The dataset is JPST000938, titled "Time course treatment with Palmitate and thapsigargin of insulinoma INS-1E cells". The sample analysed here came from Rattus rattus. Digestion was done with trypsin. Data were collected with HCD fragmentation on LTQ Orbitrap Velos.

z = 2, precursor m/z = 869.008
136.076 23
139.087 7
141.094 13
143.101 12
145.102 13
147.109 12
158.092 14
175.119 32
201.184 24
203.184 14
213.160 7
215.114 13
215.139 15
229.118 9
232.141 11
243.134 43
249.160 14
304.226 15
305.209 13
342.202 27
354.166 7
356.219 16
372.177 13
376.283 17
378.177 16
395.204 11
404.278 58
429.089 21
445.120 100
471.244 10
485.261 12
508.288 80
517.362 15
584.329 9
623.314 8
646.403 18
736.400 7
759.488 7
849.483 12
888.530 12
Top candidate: (+304.21)-VLELEILDLYGR
Probability: 99%
Modifications: an iTRAQ 8-plex tag on the N-terminus
Matched intensity: 67%
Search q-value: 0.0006
Observed mass: 1736.001 Da
Order not shown by the fragments: none
Interpreted peaks: Y immonium 136.076; y1-NH3 158.092; y1 175.119; y2-NH3 215.114; int(LE-CO) 215.139; int(LD) 229.118; y2 232.141; int(LE) 243.134; intact tag 305.209; int(ILD) 342.202; int(ELE-H2O) 354.166; int(LEL) 356.219; int(ELE) 372.177; a1 376.283; y3-NH3 378.177; y3 395.204; b1 404.278; int(EILD) 471.244; int(LELE) 485.261; y4 508.288; b2 517.362; y5 623.314; b3 646.403; y6 736.400; b4 759.488; y7 849.483; b5 888.530